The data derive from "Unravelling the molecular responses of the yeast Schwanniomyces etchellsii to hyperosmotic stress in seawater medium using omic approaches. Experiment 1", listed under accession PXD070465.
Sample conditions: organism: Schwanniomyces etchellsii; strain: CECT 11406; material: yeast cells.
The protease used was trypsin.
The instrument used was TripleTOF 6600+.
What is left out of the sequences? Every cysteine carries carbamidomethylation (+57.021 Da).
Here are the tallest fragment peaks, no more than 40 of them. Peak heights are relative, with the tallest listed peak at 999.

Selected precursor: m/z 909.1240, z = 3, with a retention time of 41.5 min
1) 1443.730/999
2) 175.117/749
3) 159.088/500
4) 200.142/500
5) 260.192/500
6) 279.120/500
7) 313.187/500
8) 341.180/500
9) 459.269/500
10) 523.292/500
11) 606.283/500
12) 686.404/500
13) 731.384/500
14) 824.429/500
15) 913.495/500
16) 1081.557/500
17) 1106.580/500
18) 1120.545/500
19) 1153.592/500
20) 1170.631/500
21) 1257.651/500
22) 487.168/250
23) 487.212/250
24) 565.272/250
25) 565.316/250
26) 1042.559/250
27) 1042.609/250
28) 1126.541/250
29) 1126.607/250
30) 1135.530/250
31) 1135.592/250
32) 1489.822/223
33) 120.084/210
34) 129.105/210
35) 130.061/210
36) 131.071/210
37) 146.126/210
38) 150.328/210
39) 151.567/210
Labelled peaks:
ion	m/z
y1 +R	175.117
y4 +GNI	459.269
y6 +NL	686.404
y9 +DLQ	1042.559
y10 +Q	1170.631
y11 +S	1257.651
y12 +W	1443.730
y10-NH3	1153.592
b4-H2O	341.180
Peptide: ASTVYDTLNGLFWSQDLQNLGNIR - 90%
Calculated monoisotopic mass: 2724.3507 Da | Share of listed intensity explained: 32% | Residues the ladder does not order: A1-F12, D16-Q18, N19-L20, G21-I23